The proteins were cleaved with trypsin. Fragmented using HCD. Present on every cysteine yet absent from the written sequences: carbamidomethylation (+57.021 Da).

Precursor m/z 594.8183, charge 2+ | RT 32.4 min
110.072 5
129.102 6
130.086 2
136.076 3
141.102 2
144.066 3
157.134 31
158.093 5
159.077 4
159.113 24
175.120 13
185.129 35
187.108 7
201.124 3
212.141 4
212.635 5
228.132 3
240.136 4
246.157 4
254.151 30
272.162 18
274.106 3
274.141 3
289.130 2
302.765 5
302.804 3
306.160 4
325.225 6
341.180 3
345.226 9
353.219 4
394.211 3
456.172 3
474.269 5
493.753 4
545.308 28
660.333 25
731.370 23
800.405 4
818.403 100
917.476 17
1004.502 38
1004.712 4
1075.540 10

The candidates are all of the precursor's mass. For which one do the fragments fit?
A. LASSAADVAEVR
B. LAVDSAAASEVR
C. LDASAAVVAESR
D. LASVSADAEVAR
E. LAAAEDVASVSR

Answer D: LASVSADAEVAR. Matching b and y ions: 7 for A, 4 for B, 2 for C, 13 for D and 4 for E.

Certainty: very high
Fragment assignments: a2 = 157.134 | y1-NH3 = 158.093 | internal AS = 159.077 | internal SV-CO = 159.113 | y1 = 175.120 | b2 = 185.129 | internal SV = 187.108 | y2 = 246.157 | b3-H2O = 254.151 | b3 = 272.162 | internal SAD = 274.106 | internal SVS = 274.141 | y3 = 345.226 | b4-H2O = 353.219 | y4 = 474.269 | y10-H2O++ = 493.753 | y5 = 545.308 | y6 = 660.333 | y7 = 731.370 | y8 = 818.403 | y9 = 917.476 | y10 = 1004.502 | y11 = 1075.540